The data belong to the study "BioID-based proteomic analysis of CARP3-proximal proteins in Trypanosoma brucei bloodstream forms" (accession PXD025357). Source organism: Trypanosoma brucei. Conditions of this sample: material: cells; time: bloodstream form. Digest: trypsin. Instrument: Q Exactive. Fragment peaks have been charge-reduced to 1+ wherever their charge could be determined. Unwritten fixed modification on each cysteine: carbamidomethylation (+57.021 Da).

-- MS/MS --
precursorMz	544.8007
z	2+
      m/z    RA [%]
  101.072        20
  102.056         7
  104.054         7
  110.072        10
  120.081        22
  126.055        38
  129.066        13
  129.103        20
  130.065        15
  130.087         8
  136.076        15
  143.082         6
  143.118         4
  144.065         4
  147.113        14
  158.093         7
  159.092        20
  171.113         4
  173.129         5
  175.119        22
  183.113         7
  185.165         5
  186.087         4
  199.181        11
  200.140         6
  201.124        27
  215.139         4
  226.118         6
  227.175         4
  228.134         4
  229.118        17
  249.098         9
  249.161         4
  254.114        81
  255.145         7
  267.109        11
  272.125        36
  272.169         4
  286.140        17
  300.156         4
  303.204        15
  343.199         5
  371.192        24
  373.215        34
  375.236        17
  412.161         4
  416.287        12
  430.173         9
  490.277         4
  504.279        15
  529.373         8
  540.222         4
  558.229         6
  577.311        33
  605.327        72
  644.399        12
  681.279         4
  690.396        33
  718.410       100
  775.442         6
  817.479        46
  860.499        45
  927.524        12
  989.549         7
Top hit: [Acetyl]-TQVITESLR
Confidence: 0.99
Competing matches: n/a
PTMs: acetylation on the N-terminus; Formula: C46H81N13O17; Mass error: -0.5 ppm; Share of listed intensity explained: 49%; Species: Trypanosoma brucei; Observed mass: 1087.587 Da; Residues the ladder does not order: S7-L8
Marked peaks: 101.07 immonium Q, 102.06 immonium E, 144.07 b1+, 158.09 y1-NH3+, 173.13 int(SL-CO), 175.12 y1+, 183.11 int(SL-H2O), 200.14 int(QV-CO), 201.12 int(SL), 215.14 int(IT), 228.13 int(QV), 254.11 b2-H2O+, 272.13 b2+, 343.20 a3+, 371.19 b3+, 375.24 y3+, 504.28 y4+, 605.33 y5+, 718.41 y6+, 817.48 y7+, 927.52 y8-H2O+